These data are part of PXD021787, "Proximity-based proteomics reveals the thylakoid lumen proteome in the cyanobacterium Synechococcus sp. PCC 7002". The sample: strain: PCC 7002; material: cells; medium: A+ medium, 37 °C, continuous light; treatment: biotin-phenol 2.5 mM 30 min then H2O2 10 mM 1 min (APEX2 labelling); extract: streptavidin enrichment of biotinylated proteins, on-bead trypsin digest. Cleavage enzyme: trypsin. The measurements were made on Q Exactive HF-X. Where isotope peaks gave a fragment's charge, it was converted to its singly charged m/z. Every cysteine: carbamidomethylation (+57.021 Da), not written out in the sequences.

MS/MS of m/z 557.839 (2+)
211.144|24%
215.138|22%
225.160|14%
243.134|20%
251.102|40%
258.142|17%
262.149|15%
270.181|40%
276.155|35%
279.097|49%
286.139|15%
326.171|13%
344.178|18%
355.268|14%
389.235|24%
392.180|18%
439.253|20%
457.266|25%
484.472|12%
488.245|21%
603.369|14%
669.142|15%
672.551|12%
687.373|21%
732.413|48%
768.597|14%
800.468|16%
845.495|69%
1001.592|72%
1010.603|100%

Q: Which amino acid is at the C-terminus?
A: That is lysine (K).

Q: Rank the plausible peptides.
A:
#1 IGVIETLLEK [firm]

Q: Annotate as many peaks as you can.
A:
258.142 y2-18
270.181 b3
276.155 y2
326.171 internal IET-18
344.178 internal IET
389.235 y3
457.266 internal IETL
603.369 y5
732.413 y6
845.495 y7
1001.592 y9

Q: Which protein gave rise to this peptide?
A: Phosphoglycerate kinase (pgk, B1XNQ1, Picosynechococcus sp.), residues 207 to 216.